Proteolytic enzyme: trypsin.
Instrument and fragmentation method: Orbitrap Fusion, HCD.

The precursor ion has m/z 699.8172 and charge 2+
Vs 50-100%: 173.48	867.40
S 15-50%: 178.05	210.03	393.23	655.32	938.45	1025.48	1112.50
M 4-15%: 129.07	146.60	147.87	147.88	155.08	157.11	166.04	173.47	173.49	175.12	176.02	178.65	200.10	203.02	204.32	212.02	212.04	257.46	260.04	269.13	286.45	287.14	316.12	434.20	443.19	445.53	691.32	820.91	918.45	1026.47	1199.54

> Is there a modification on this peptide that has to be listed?
Modifications to report: none.

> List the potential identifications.
AGASSSAPDFDAFR
Match probability: 99%

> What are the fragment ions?
129.07: b2
175.12: y1
200.10: b3
269.13: b4-18
287.14: b4
393.23: y3
434.20: y7^2
443.19: b6-18
655.32: y5
867.40: y7
938.45: y8
1025.48: y9
1112.50: y10
1199.54: y11

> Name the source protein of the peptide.
Menaquinone reductase, molybdopterin-binding-like subunit (qrcB, Q72E84), residues 279 to 292.

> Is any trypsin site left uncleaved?
No missed sites.

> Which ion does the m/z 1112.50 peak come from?
The peak at m/z 1112.50 belongs to y10, i.e. the last 10 residues (SSAPDFDAFR), charge 1+.